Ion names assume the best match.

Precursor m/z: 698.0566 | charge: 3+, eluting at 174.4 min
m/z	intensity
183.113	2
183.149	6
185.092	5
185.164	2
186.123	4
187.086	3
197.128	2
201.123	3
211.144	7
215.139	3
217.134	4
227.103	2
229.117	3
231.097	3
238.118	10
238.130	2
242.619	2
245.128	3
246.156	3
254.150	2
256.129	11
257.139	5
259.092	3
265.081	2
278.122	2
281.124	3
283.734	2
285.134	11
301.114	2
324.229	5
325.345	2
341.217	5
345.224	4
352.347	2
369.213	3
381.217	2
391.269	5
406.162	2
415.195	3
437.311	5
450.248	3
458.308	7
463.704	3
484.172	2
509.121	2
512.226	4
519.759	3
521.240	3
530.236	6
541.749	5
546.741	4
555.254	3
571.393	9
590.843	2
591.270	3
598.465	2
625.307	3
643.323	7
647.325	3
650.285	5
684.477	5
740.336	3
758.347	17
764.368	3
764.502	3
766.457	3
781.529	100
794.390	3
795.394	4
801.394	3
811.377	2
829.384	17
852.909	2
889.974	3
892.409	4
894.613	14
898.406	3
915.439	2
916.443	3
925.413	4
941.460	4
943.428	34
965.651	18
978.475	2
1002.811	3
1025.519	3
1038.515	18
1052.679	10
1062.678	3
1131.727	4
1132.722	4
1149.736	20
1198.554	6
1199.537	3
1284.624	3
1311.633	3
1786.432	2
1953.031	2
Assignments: 781.529 -> y7, 943.428 -> b9, 1149.736 -> y11, 965.651 -> y9, 829.384 -> b8, 758.347 -> b7, 894.613 -> y8, 256.129 -> int PSA, 285.134 -> b2, 238.118 -> int PSA-H2O, 1052.679 -> y10, 571.393 -> y5, 211.144 -> int LP, 643.323 -> b6, 458.308 -> y4, 1198.554 -> b12, 530.236 -> b5, 183.149 -> int LP-CO, 257.139 -> a2, 684.477 -> y6, 391.269 -> y7^2+, 185.092 -> int PS, 324.229 -> int LPL, 437.311 -> int LPLL, 345.224 -> y3, 925.413 -> b9-H2O, 1132.722 -> y11-H2O M+1, 512.226 -> b5-H2O, 1131.727 -> y11-H2O, 229.117 -> int LD, 555.254 -> b11-H2O^2+, 801.394 -> a8, 1311.633 -> b13, 415.195 -> b8^2+, 625.307 -> b6-H2O, 916.443 -> a9 M+1, 369.213 -> int PSAL, 740.336 -> b7-H2O, 591.270 -> b12-NH3^2+, 201.123 -> int LD-CO, 463.704 -> b9-NH3^2+, 215.139 -> int TL, 246.156 -> y2, 764.502 -> y7-NH3, 915.439 -> a9, 811.377 -> b8-H2O, 197.128 -> int TL-H2O, 301.114 -> int DAN
Assignment: HFSGTLDANPSALPLLLVAR, 99%
Chemical formula: C95H154N26O27; Calculated monoisotopic mass: 2091.1477 Da; Mass error: +0.1 ppm; Cleavages seen: 15 of 19; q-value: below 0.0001; Protein match: Spermatogenesis-associated protein 20-like TRX domain-containing protein (CT1279, Q8KCX8); Observed mass: 2091.148 Da; Residues the ladder does not order: H1-F2, S3-T5, A19-R20

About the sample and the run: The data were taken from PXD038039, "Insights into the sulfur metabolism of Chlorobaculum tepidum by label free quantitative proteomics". The sample was obtained from Chlorobaculum tepidum TLS. Conditions of this sample: material: whole cell lysate; time: 40 hours post incubation. Digestion enzyme: trypsin. Fragmentation was carried out by HCD.